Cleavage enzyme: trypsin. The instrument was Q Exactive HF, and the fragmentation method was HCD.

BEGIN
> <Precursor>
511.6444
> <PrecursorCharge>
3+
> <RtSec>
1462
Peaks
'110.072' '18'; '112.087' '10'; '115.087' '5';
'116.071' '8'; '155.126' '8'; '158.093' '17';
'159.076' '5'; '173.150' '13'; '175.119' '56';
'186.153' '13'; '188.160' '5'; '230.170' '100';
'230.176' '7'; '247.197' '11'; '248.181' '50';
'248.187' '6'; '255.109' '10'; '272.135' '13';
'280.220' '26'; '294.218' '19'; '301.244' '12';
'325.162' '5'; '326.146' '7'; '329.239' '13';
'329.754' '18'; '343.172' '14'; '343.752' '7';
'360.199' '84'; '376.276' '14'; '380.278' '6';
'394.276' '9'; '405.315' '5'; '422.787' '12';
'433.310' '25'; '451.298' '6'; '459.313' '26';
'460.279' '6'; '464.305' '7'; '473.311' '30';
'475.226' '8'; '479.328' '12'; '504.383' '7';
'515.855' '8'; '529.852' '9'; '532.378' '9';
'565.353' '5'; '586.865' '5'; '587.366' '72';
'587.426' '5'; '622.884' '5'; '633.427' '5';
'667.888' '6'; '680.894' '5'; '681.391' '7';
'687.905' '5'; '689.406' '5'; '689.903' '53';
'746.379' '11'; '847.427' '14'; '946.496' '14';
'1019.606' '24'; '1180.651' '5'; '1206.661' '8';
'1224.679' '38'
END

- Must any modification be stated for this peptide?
  Yes, it is modified: a TMT 6/10/11-plex tag on the N-terminus and a TMT 6/10/11-plex tag on K1.

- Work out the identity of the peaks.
  m/z 112.087: imm. R-NH3
m/z 158.093: y1-NH3
m/z 175.119: y1
m/z 230.170: tag ion
m/z 272.135: y2-NH3
m/z 294.218: b1++
m/z 343.172: y3-NH3
m/z 343.752: b2++
m/z 360.199: y3
m/z 394.276: b3++
m/z 422.787: b4++
m/z 464.305: b5-H2O++
m/z 473.311: b5++
m/z 475.226: y4
m/z 529.852: b6++
m/z 587.366: b7++
m/z 587.426: b1
m/z 622.884: b8++
m/z 746.379: y7
m/z 847.427: y8
m/z 946.496: y9

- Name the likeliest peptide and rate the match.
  {"[TMT6plex]-K[TMT6plex]VTGTLDANR": 0.99}